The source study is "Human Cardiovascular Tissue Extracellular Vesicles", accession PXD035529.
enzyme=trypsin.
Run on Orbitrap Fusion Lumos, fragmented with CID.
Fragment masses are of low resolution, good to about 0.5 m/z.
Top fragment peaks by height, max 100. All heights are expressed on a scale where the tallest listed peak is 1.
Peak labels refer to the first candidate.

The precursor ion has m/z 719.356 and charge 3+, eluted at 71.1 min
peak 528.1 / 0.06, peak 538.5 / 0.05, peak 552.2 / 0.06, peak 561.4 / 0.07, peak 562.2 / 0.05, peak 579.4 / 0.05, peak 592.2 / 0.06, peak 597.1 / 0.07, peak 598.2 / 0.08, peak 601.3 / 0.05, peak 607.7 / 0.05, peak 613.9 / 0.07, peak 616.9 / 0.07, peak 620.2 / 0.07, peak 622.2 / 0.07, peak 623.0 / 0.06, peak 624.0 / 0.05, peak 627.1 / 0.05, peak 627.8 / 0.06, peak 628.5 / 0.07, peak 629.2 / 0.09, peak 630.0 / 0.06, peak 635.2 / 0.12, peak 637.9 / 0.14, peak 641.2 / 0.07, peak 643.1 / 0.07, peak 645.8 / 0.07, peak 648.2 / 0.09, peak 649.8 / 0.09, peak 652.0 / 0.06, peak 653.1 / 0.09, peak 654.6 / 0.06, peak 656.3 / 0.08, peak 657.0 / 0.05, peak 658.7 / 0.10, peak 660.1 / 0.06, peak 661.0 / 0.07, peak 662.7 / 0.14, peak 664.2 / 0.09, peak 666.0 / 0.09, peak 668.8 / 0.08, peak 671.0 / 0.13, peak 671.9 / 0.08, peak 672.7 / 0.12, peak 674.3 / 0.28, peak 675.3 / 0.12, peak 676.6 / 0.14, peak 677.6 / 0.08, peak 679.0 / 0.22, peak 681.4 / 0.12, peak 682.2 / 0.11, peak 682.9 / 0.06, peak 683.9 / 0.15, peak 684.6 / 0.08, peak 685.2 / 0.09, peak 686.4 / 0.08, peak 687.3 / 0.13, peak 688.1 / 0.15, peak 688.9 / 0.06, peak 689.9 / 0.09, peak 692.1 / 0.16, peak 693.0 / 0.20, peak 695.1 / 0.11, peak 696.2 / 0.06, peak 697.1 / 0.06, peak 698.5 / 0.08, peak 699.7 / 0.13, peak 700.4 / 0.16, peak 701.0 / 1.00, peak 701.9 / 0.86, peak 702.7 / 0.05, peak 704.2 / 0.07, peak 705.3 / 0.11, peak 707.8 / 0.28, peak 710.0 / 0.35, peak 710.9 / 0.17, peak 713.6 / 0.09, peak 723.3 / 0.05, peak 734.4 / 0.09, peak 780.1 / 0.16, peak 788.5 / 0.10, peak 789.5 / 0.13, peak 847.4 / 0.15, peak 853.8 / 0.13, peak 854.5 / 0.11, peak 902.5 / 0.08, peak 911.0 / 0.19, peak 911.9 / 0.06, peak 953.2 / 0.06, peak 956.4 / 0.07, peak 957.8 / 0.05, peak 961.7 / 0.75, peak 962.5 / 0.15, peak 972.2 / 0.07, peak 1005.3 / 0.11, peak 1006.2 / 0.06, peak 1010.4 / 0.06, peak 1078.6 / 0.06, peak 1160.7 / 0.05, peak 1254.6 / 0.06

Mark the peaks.
961.7 -> y19++, 710.0 -> y14++, 687.3 -> b14++, 789.5 -> y16++, 1005.3 -> y20++ or b20++, 854.5 -> y8+, 648.2 -> b6-H2O+, 713.6 -> precursor-H2O+++

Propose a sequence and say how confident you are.
* M(+15.99)SSEQSAPGASPRAPRPGTQK (98%)

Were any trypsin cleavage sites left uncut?
The missed-cleavage count is 1, with no cut after R13.

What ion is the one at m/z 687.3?
The ion b14++ accounts for m/z 687.3: the first 14 residues (MSSEQSAPGASPRA), charge 2+.

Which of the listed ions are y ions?
y8, y14, y16 and y19.